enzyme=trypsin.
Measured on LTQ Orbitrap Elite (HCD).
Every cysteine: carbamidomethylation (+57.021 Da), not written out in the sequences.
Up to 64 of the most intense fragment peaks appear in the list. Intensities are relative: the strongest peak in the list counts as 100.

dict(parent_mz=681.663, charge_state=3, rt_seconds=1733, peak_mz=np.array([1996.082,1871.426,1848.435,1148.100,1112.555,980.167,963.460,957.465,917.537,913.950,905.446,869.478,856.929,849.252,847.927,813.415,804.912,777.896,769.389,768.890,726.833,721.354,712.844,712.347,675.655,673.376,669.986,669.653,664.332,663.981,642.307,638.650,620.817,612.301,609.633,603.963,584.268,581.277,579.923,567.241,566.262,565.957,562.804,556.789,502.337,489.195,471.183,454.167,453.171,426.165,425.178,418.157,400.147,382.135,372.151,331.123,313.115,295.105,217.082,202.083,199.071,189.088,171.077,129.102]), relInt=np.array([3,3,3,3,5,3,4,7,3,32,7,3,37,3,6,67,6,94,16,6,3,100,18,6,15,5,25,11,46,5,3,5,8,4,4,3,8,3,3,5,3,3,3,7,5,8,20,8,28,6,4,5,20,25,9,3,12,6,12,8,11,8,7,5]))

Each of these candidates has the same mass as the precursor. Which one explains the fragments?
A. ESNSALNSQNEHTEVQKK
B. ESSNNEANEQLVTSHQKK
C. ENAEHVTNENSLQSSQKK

The answer is A.

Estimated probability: 99%
Labelled peaks: 129.102 (y1-H2O+) | 189.088 (a2+) | 199.071 (b2-H2O+) | 202.083 (internal-SN) | 217.082 (b2+) | 313.115 (b3-H2O+) | 331.123 (b3+) | 372.151 (internal-QNE) | 400.147 (b4-H2O+) | 418.157 (b4+) | 471.183 (b5-H2O+) | 489.195 (b5+) | 502.337 (y4+) | 556.789 (y9++) | 584.268 (b6-H2O+) | 609.633 (y16+++) | 612.301 (y10-NH3++) | 620.817 (y10++) | 638.650 (y17+++) | 664.332 (y11++) | 675.655 (parent-H2O+++) | 712.347 (y12-H2O++) | 712.844 (y12-NH3++) | 721.354 (y12++) | 768.890 (y13-H2O++) | 769.389 (y13-NH3++) | 777.896 (y13++) | 804.912 (y14-NH3++) | 813.415 (y14++) | 847.927 (y15-H2O++) | 856.929 (y15++) | 869.478 (y7+) | 905.446 (y16-NH3++) | 913.950 (y16++) | 957.465 (y17++) | 1112.555 (y9+)